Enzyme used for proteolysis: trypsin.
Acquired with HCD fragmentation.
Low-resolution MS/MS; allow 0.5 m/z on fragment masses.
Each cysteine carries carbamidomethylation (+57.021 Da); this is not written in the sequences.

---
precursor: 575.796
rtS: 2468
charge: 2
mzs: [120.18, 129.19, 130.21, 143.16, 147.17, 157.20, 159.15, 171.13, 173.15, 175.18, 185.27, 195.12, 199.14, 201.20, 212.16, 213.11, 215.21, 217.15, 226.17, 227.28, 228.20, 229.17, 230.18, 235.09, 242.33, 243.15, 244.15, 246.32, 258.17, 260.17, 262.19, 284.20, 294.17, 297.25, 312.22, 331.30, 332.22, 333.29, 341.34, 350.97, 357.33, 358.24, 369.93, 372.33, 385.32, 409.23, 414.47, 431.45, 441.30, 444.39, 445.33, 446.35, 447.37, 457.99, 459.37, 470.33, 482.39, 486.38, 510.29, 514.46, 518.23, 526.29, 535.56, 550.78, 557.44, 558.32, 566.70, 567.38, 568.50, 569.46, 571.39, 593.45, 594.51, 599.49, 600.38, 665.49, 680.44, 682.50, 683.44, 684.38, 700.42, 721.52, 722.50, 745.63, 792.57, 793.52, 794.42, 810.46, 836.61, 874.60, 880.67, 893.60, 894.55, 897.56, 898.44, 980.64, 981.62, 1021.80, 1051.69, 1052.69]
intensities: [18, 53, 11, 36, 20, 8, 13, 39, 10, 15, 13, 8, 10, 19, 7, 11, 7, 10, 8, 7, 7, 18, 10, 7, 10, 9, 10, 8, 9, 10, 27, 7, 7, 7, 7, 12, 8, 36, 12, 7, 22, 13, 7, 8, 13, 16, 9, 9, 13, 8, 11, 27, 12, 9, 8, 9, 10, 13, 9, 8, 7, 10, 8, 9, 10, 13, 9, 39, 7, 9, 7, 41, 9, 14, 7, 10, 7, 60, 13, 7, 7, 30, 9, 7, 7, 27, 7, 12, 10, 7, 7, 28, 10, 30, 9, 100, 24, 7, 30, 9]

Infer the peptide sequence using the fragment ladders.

Converting the precursor at m/z 575.796 (2+) to neutral mass gives 1149.577 Da.

y series, C-terminal residue first, counted from water plus a proton (19.018):
y1 175.18: +156.16 = R
y2 262.19: +87.01 = S
y3 333.29: +71.10 = A
y4 446.35: +113.06 = L/I
y5 593.45: +147.10 = F
y6 721.52: +128.07 = K/Q
y7 836.61: +115.09 = D
y8 893.60: +56.99 = G
y9 980.64: +87.04 = S
y10 1051.69: +71.05 = A
The whole peptide (MH+) lies 98.89 above the last y ion, matching V

Start at 1.007 (a proton) and follow the b series from the N-terminus:
b2 171.13: +170.12 = possibly A + V, or G + L/I
b3 258.17: +87.04 = S
b 558.32: +300.15 = possibly H + Y, or N + W

It matches VASGDQFIASR, which is 1149.578 Da by calculation. Caveat: nothing in these steps tells L from I or K from Q.

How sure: 99%
Peak identities: {"120.18": "imm(F)", "143.16": "a2+", "157.20": "y1-H2O+", "171.13": "b2+", "175.18": "y1+", "258.17": "b3+", "262.19": "y2+", "333.29": "y3+", "446.35": "y4+", "558.32": "b6+", "593.45": "y5+", "594.51": "y5+ isotope", "721.52": "y6+", "722.50": "y6+ isotope", "836.61": "y7+", "893.60": "y8+", "894.55": "y8+ isotope", "980.64": "y9+", "981.62": "y9+ isotope", "1051.69": "y10+", "1052.69": "y10+ isotope"}